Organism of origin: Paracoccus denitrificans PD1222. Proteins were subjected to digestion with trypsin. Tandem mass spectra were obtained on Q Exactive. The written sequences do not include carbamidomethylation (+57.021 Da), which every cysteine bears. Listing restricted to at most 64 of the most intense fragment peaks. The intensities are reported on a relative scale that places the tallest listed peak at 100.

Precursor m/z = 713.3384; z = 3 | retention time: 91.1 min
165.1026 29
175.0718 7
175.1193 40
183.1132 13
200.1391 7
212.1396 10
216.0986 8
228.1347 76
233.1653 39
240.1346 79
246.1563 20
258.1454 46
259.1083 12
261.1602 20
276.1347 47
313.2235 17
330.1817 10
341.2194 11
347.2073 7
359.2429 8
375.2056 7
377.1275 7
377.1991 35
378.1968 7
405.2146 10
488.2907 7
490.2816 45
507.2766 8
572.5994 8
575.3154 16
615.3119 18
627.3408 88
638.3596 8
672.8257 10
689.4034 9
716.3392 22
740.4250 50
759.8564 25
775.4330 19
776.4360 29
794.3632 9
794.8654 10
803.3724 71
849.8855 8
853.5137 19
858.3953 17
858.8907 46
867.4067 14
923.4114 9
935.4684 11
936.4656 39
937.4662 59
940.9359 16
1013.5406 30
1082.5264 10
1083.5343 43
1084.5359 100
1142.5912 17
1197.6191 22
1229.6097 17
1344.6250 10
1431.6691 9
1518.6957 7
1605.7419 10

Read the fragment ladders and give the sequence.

In neutral form, the 3+ precursor at m/z 713.3384 has a mass of 2136.993 Da.

Here is the y series, read from the C-terminus and starting from water plus a proton (19.018):
y1 175.1193: +156.1015 = R
y2 246.1563: +71.0370 = A
y3 377.1991: +131.0428 = M
y4 490.2816: +113.0825 = L/I
y5 627.3408: +137.0592 = H
y6 740.4250: +113.0842 = L/I
y7 853.5137: +113.0887 = L/I
y8 1013.5406: +160.0269 = C(+57.02)
y9 1142.5912: +129.0506 = E
y10 1229.6097: +87.0185 = S
y12 1431.6691: +202.0594 = a gap that fits A + M, or D + S (order open)
y13 1518.6957: +87.0266 = S
y14 1605.7419: +87.0462 = S
MH+ exceeds the last y ion by 532.26, corresponding to a gap of unknown composition

With a proton (1.007) as the starting point, the b ladder from the N-terminus reads:
b? 258.1454: +257.1381 = a gap that fits E + K, or R + T (order open)
b? 405.2146: +147.0692 = F
b? 794.3632: +389.1486 = a gap of unknown composition

From b 405.2146, y 1605.7419 and the neutral mass: 128.05 = Q
From b 794.3632, y 1431.6691 and the neutral mass: 87.02 = S
From b 794.3632, y 1229.6097 and the neutral mass: 115.04 = D

Combined: {257.1381}FQSSSDSECLLHLMAR. These steps give only the mass of each gap. Each L may be isoleucine.

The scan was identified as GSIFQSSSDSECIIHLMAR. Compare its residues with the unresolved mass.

257.1381 Da is GSI, whose residues add up to 257.138.
Whole peptide: calculated 2136.993 Da, measured 2136.993.

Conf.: 99%
Fragment assignments:
- internal SS, 175.0718
- y1+, 175.1193
- internal QS, 216.0986
- internal IF-CO, 233.1653
- b3-H2O+, 240.1346
- y2+, 246.1563
- b3+, 258.1454
- internal IF, 261.1602
- internal FQ, 276.1347
- y3+, 377.1991
- b4+, 405.2146
- y4+, 490.2816
- y8++, 507.2766
- y10++, 615.3119
- y5+, 627.3408
- y11++, 672.8257
- y12++, 716.3392
- y6+, 740.4250
- y13++, 759.8564
- b8+, 794.3632
- y14-NH3++, 794.8654
- y14++, 803.3724
- y7+, 853.5137
- y15-H2O++, 858.3953
- y15-NH3++, 858.8907
- y15++, 867.4067
- y16++, 940.9359
- y8+, 1013.5406
- y9+, 1142.5912
- y10+, 1229.6097
- y12+, 1431.6691
- y13+, 1518.6957
- y14+, 1605.7419